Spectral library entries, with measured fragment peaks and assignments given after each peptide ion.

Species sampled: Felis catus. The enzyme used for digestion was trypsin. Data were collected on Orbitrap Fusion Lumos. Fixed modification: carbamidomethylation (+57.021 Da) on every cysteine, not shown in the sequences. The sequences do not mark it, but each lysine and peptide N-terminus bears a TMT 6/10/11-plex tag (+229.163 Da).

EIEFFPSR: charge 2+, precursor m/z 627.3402
(110.071, 11)
(120.080, 35) (immonium F)
(136.075, 6)
(175.118, 49) (y1)
(175.156, 5)
(178.237, 16)
(185.091, 6) (int(PS))
(230.169, 68) (intact tag)
(241.083, 5)
(243.133, 5) (int(IE))
(245.124, 11) (y2-NH3)
(248.180, 18)
(299.170, 8)
(331.217, 18) (a1)
(342.176, 42) (y3-NH3)
(359.209, 37) (b1)
(376.274, 28)
(390.203, 6) (int(IEF))
(403.720, 7)
(444.300, 9) (a2)
(447.311, 8)
(460.259, 5)
(472.296, 17) (b2)
(489.244, 7) (y4-NH3)
(504.333, 5)
(505.316, 6)
(506.271, 7) (y4)
(508.294, 7)
(516.796, 7)
(517.295, 7)
(561.352, 10)
(573.345, 7) (a3)
(575.368, 6)
(578.372, 6)
(583.866, 8)
(595.387, 8)
(601.337, 73) (b3)
(618.334, 31) (precursor-H2O^2+)
(618.396, 7)
(653.339, 29) (y5)
(694.341, 7)
(699.422, 15)
(701.431, 5)
(717.468, 7)
(720.409, 15) (a4)
(731.407, 6)
(744.400, 6)
(748.405, 85) (b4)
(775.448, 6)
(782.378, 13) (y6)
(832.460, 9)
(861.019, 7)
(861.527, 11)
(867.477, 23) (a5)
(895.468, 100) (b5)
(936.711, 5)
(952.421, 7)
(990.531, 6)
(1024.501, 18)
(1078.530, 9)
(1079.538, 15)
(1081.520, 5)
(1096.538, 100)
(1099.550, 43)
Chance of being right: 0.99

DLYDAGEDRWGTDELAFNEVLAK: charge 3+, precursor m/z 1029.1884
(110.071, 5)
(111.932, 4)
(120.081, 6) (immonium F)
(157.133, 6)
(159.091, 13) (immonium W)
(178.239, 20)
(230.170, 64) (intact tag)
(262.118, 6) (int(FN))
(267.266, 5)
(273.211, 12)
(284.531, 6)
(335.144, 7)
(343.161, 7) (int(NEV))
(343.253, 10)
(345.196, 42) (b1)
(358.825, 7)
(376.275, 49) (y1)
(430.286, 12) (a2)
(447.312, 60) (y2)
(458.280, 17) (b2)
(460.331, 7)
(473.327, 21)
(475.302, 7)
(560.395, 52) (y3)
(602.284, 7)
(616.284, 10)
(618.808, 7)
(621.345, 16) (b3)
(632.805, 10) (b9^2+)
(659.464, 27) (y4)
(721.153, 7)
(730.172, 8)
(736.370, 88) (b4)
(736.755, 7)
(776.377, 8)
(788.509, 10) (y5)
(798.354, 7)
(807.409, 8) (b5)
(862.389, 100) (b13^2+)
(902.549, 18) (y6)
(926.910, 27) (b14^2+)
(983.457, 10) (b15^2+)
(988.405, 9)
(989.531, 28) (y15^2+)
(993.470, 15) (b7)
(1018.972, 21) (b16^2+)
(1023.179, 12) (precursor-H2O^3+)
(1044.584, 7)
(1047.044, 14) (y16^2+)
(1049.614, 11) (y7)
(1092.504, 11) (b17^2+)
(1108.495, 29) (b8)
(1120.648, 12) (y8)
(1149.525, 28) (b18^2+)
(1167.097, 9)
(1175.594, 51) (y19^2+)
(1200.054, 21)
(1214.046, 37) (b19^2+)
(1233.104, 10) (y20^2+)
(1263.585, 18) (b20^2+)
(1344.757, 8)
(1362.781, 18) (y10)
(1371.192, 13) (y22^2+)
(1464.711, 16)
Chance of being right: 0.99

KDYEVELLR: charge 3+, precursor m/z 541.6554
(102.054, 5) (immonium E)
(110.071, 21)
(120.080, 16)
(136.075, 7) (immonium Y)
(175.118, 34) (y1)
(178.239, 8)
(213.122, 6)
(230.169, 54) (intact tag)
(248.181, 5)
(280.220, 5)
(301.242, 12)
(312.177, 5)
(315.259, 8)
(315.738, 12)
(329.237, 22)
(343.253, 14)
(351.730, 58) (b2^2+)
(376.275, 49)
(401.285, 7) (y3)
(406.888, 5)
(428.264, 8)
(428.306, 37)
(429.896, 7)
(433.261, 11) (b3^2+)
(439.570, 6)
(442.321, 9)
(444.267, 12)
(446.242, 5)
(447.312, 8)
(448.902, 8)
(454.906, 9)
(456.336, 17)
(473.327, 8)
(483.785, 7)
(489.358, 11)
(497.782, 19) (b4^2+)
(513.393, 5)
(544.321, 5)
(544.366, 7)
(547.317, 20) (b5^2+)
(558.814, 5)
(597.840, 11)
(611.339, 9)
(611.838, 100) (b6^2+)
(629.394, 8) (y5)
(642.379, 6)
(643.388, 7)
(668.380, 38) (b7^2+)
(681.852, 7)
(697.398, 12)
(701.437, 6)
(724.916, 9) (b8^2+)
(725.906, 6)
(732.915, 33)
(733.415, 56)
(741.389, 6)
(753.493, 8)
(758.440, 7) (y6)
(831.438, 5)
(921.500, 23) (y7)
(923.590, 10)
(924.592, 14)
(1306.683, 5)
(1308.680, 5)
Chance of being right: 0.99

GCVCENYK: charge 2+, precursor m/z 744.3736
(100.555, 6)
(101.659, 6)
(121.919, 7)
(124.242, 6)
(125.033, 7)
(132.121, 6)
(143.955, 8)
(171.075, 12)
(186.532, 9)
(188.159, 10)
(230.169, 100) (intact tag)
(257.813, 10)
(262.045, 9)
(283.939, 9)
(287.190, 16) (b1)
(306.728, 10)
(307.956, 9)
(376.274, 30) (y1)
(406.170, 9)
(419.226, 17) (a2)
(419.906, 11)
(447.221, 52) (b2)
(480.143, 10)
(518.294, 37) (a3)
(539.337, 26) (y2)
(546.287, 26) (b3)
(653.380, 25) (y3)
(678.323, 12) (a4)
(698.862, 16)
(706.318, 28) (b4)
(719.863, 11)
(735.855, 28) (precursor-NH3^2+)
(782.420, 14) (y4)
(807.365, 19) (a5)
(835.359, 36) (b5)
(840.693, 12)
(852.386, 16)
(921.415, 13)
(942.451, 36) (y5)
(949.400, 54) (b6)
(1041.528, 25) (y6)
(1084.464, 15) (a7)
(1112.464, 21) (b7)
(1192.640, 10)
(1258.570, 23)
(1329.604, 57)
(1330.603, 88)
(1331.605, 94)
(1333.611, 75)
Chance of being right: 0.99

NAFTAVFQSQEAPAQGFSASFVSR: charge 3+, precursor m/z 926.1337
(101.071, 9) (immonium Q)
(110.071, 8)
(120.081, 38) (immonium F)
(136.075, 7)
(141.102, 8) (int(AP-CO))
(165.102, 6)
(169.097, 8) (int(AP))
(175.119, 14) (y1)
(178.240, 15)
(198.086, 6) (int(QS-H2O))
(199.071, 7)
(216.098, 10) (int(QS))
(230.170, 15) (intact tag)
(241.082, 6)
(245.124, 6) (y2-NH3)
(248.181, 6)
(258.108, 12) (int(QE))
(262.151, 13) (y2)
(276.134, 20) (int(FQ))
(297.155, 11) (int(PAQ))
(358.700, 6)
(359.200, 12)
(376.276, 9)
(402.259, 6)
(403.165, 5)
(415.250, 15) (b2)
(417.240, 8)
(455.191, 5)
(473.756, 5)
(489.359, 7)
(513.846, 5)
(562.320, 16) (b3)
(595.318, 11) (y5)
(645.359, 7) (b4-H2O)
(663.367, 29) (b4)
(666.355, 9) (y6)
(691.383, 5)
(706.408, 8) (a5)
(716.396, 7) (b5-H2O)
(717.395, 8)
(718.364, 6)
(727.371, 7)
(734.403, 81) (b5)
(753.388, 12) (y7)
(805.473, 7) (a6)
(806.478, 8)
(833.472, 100) (b6)
(900.456, 7) (y8)
(957.478, 32) (y9)
(980.540, 33) (b7)
(1085.532, 9) (y10)
(1086.540, 11) (y10 isotope)
(1108.596, 16) (b8)
(1135.358, 5)
(1156.578, 11) (y11)
(1158.580, 6)
(1235.617, 9) (y12-H2O)
(1236.601, 8) (y12-NH3)
(1253.627, 67) (y12)
(1254.629, 82) (y12 isotope)
(1324.669, 13) (y13)
(1325.668, 24)
(1453.716, 15) (y14)
(1679.424, 6)
Chance of being right: 0.99